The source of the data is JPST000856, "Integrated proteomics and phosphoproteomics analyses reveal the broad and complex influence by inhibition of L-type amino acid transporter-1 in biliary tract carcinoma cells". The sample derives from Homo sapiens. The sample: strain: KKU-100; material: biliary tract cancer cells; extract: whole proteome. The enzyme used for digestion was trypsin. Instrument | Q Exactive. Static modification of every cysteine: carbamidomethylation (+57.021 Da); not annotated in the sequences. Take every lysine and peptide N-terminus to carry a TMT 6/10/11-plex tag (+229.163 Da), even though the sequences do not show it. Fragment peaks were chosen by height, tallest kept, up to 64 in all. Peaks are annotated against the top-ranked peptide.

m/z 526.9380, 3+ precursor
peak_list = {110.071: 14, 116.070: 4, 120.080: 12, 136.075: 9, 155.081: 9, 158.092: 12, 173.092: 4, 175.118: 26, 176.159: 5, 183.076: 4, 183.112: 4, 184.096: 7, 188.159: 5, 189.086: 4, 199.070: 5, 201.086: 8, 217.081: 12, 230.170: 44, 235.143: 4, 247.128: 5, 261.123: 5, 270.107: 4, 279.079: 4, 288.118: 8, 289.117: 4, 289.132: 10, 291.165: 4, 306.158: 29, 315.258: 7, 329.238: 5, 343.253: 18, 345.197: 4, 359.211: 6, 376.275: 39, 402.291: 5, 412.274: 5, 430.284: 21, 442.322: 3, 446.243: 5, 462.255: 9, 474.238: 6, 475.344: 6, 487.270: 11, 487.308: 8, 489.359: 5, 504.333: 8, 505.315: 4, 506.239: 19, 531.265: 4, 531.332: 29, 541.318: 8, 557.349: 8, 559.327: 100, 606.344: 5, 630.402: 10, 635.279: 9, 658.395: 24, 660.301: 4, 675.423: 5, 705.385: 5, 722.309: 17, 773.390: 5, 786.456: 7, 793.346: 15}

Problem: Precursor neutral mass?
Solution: Evaluating 3 × (m/z − 1.00728) gives 1577.792 Da.

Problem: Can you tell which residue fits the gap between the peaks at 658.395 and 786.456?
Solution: The gap comes to 128.061. The residue that fits is glutamine (Q), residue mass 128.059.

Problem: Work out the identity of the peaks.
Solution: 175.118 y1 | 306.158 y2 | 506.239 y4 | 635.279 y5 | 722.309 y6 | 793.346 y7 | 343.253 b1 | 430.284 b2 | 559.327 b3 | 658.395 b4 | 786.456 b5 | 158.092 y1-NH3 | 289.132 y2-NH3 | 412.274 b2-H2O | 541.318 b3-H2O | 315.258 a1 | 402.291 a2 | 531.332 a3 | 630.402 a4 | 173.092 EA-CO internal | 183.076 EA-H2O internal | 189.086 SE-CO internal | 199.070 SE-H2O internal | 201.086 EA internal | 217.081 SE internal | 270.107 ASE-H2O internal | 288.118 ASE internal | 230.170 tag ion

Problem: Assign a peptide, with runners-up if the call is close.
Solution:
#1 LSEVQASEAEMR: 0.99

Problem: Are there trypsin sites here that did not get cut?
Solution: None were missed.

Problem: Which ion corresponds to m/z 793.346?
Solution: The signal at m/z 793.346 corresponds to y7, namely the last 7 residues (ASEAEMR), charge 1+.

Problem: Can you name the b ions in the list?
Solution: b1, b2, b3, b4 and b5.

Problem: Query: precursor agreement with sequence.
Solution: Taking 526.9380 as the calculated m/z, the error equals 0.0 ppm.